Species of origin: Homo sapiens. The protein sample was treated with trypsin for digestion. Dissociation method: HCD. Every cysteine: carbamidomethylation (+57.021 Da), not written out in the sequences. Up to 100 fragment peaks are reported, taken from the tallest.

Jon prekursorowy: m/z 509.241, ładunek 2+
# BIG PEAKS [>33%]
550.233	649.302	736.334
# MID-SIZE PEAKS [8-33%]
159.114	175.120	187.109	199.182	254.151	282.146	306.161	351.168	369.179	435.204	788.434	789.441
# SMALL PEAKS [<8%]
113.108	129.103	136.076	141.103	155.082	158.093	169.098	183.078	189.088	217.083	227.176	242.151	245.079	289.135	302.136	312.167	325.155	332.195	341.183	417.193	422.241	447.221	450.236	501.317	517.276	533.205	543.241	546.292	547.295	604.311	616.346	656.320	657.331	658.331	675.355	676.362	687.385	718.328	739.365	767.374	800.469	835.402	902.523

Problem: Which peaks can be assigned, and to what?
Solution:
175.12,y1 +R
306.16,y2 +M
435.20,y3 +E
550.23,y4 +D
649.30,y5 +V
325.16,y5++
736.33,y6 +S
835.40,y7 +V
183.08,b2 +(pyro)-QA
282.15,b3 +V
369.18,b4 +S
158.09,y1-NH3
289.14,y2-NH3
417.19,y3-H2O
533.21,y4-NH3
718.33,y6-H2O
351.17,b4-H2O
450.24,b5-H2O
155.08,a2
254.15,a3
341.18,a4
159.11,VS-CO internal
169.10,VS-H2O internal
187.11,VS internal
217.08,DE-CO internal
245.08,DE internal
302.14,SVD internal

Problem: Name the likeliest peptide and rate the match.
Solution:
- (pyro)-QAVSVDEMR - almost certain

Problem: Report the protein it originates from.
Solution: Kinesin-like protein KIF3A (KIF3A, Q9Y496), residues 35 to 43.

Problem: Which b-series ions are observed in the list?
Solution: b2, b3 and b4.